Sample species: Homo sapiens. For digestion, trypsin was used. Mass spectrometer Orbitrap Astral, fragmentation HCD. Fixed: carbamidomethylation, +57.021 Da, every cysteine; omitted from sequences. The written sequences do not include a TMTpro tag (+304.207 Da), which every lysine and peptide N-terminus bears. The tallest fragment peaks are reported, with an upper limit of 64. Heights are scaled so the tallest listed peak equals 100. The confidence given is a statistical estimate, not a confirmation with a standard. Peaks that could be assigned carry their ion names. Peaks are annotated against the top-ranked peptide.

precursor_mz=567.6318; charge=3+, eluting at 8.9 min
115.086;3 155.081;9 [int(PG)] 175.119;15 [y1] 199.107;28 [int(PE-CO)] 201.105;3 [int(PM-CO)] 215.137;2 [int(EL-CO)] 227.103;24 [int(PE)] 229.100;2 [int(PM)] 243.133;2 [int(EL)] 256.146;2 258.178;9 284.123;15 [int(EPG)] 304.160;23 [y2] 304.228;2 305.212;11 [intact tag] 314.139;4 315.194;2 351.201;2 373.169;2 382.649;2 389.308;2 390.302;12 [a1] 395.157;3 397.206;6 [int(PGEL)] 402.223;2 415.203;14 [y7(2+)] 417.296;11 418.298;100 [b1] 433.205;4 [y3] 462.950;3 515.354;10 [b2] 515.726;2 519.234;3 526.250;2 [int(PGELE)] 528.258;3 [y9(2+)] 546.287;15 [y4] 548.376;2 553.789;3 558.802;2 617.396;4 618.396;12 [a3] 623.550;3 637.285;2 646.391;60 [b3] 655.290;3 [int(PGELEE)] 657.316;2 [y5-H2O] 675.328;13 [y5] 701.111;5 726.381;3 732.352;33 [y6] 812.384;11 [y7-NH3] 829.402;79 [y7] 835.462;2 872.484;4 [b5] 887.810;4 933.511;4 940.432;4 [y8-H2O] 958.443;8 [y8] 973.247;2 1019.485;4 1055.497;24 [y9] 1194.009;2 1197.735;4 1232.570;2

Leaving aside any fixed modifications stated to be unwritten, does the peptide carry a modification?
None.

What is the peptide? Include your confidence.
LPMPEPGELEER
Chance of being right: 0.99

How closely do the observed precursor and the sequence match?
The m/z calculates to 567.6331, so the error is -2.3 ppm.